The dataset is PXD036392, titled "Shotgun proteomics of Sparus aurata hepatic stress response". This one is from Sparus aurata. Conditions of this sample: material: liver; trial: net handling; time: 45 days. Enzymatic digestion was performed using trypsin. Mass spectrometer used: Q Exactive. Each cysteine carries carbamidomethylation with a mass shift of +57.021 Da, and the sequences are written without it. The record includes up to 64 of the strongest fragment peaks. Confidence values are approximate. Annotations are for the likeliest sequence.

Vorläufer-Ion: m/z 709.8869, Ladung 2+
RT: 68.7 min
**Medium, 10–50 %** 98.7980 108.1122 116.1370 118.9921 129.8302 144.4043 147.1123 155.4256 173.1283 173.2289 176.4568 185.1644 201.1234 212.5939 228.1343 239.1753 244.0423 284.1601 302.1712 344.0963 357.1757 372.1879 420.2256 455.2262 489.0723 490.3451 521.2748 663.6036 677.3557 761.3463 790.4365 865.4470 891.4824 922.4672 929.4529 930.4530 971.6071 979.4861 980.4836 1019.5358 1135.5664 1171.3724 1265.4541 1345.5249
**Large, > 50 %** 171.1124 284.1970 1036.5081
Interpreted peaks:
* 147.11 = y1
* 420.23 = y3
* 521.27 = y4
* 865.45 = y8
* 922.47 = y9
* 979.49 = y10
* 1036.51 = y11
* 1135.57 = y12
* 171.11 = b2
* 284.20 = b3
* 980.48 = y10 M+1
Best candidate: VAIVGGGSSGLTCIK (very strong)
Chemical formula: C60H107N17O20S
Theoretical neutral mass: 1417.7599 Da
Error: -0.5 ppm
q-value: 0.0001
Taxon: Sparus aurata
Order taken from the database: V1-A2, S8-L11, C13-I14